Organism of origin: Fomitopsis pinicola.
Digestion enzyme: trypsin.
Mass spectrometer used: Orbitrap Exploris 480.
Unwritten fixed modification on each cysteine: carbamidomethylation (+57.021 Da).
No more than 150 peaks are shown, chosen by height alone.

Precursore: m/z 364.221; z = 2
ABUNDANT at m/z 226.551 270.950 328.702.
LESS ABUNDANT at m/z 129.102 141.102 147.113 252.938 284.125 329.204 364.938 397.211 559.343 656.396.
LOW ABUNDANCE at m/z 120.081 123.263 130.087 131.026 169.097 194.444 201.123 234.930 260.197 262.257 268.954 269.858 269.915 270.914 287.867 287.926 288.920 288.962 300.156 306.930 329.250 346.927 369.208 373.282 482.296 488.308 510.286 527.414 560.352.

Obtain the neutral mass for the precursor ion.
726.427 Da, which is the difference m/z − 1.00728 multiplied by 2.

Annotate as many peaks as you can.
y1-H2O at 129.102 | y1-NH3 at 130.087 | a2 at 141.102 | y1 at 147.113 | b2 at 169.097 | y2 at 260.197 | internal PAD at 284.125 | internal ADI at 300.156 | y6++ at 328.702 | y6++ 13C at 329.204 | y3 at 373.282 | internal PADI at 397.211 | y4 at 488.308 | y5 at 559.343 | y6 at 656.396

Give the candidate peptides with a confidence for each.
APADILK (very high, 99%)

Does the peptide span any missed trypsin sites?
It has none.

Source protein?
BD-FAE-like domain-containing protein (FOMPIDRAFT_1047945, S8FVJ3, Fomitopsis schrenkii), residues 236 to 242.

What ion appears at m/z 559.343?
Peak m/z 559.343 -> y5: the last 5 residues (ADILK), charge 1+.

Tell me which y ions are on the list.
y1, y2, y3, y4, y5 and y6.